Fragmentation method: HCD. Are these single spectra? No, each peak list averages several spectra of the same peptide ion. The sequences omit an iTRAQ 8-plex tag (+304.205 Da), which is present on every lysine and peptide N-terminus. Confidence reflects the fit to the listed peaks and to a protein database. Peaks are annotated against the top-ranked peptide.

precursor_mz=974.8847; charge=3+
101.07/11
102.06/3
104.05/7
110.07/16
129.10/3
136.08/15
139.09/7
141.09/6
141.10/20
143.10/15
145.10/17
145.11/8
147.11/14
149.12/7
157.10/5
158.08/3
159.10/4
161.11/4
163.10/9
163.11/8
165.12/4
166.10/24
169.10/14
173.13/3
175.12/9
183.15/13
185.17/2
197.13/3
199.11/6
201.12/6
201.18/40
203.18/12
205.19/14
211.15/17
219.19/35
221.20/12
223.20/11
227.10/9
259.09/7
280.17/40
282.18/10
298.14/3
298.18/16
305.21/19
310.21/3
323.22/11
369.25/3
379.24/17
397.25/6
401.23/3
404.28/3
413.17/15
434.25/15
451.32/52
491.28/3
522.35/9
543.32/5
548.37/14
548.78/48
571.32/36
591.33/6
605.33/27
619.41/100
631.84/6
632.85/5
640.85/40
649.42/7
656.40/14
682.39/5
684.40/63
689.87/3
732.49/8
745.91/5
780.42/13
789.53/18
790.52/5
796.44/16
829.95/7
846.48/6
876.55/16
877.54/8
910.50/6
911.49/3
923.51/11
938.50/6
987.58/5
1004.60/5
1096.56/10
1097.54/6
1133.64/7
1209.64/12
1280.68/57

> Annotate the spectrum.
451.32 is y1, 522.35 is y2, 619.41 is y3, 310.21 is y3++, 732.49 is y4, 789.53 is y5, 876.55 is y6, 1004.60 is y7, 1133.64 is y8, 434.25 is b1, 571.32 is b2, 684.40 is b3, 910.50 is b5, 491.28 is b6++, 1096.56 is b7, 548.78 is b7++, 1209.64 is b8, 605.33 is b8++, 1280.68 is b9, 640.85 is b9++, 745.91 is b11++, 987.58 is y7-NH3, 631.84 is b9-H2O++, 780.42 is b12-H2O++, 829.95 is b13-H2O++, 543.32 is a2, 656.40 is a3, 141.10 is int. AP-CO, 169.10 is int. AP, 173.13 is int. LS-CO, 183.15 is int. IP-CO, 199.11 is int. PE-CO, 201.12 is int. LS, 211.15 is int. IP, 227.10 is int. PE, 280.17 is int. PLS-H2O, 282.18 is int. LAP, 298.14 is int. PEA, 298.18 is int. PLS, 397.25 is int. PLSV, 413.17 is int. PEAD, 101.07 is immonium Q, 102.06 is immonium E, 110.07 is immonium H, 305.21 is cleaved tag, 790.52 is y5 isotope, 877.54 is y6 isotope

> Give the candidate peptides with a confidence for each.
EHIPEADLAPLSVLEQSGLPAK
Match confidence: confident

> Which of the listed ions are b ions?
b1, b2, b3, b5, b6, b7, b8, b9 and b11.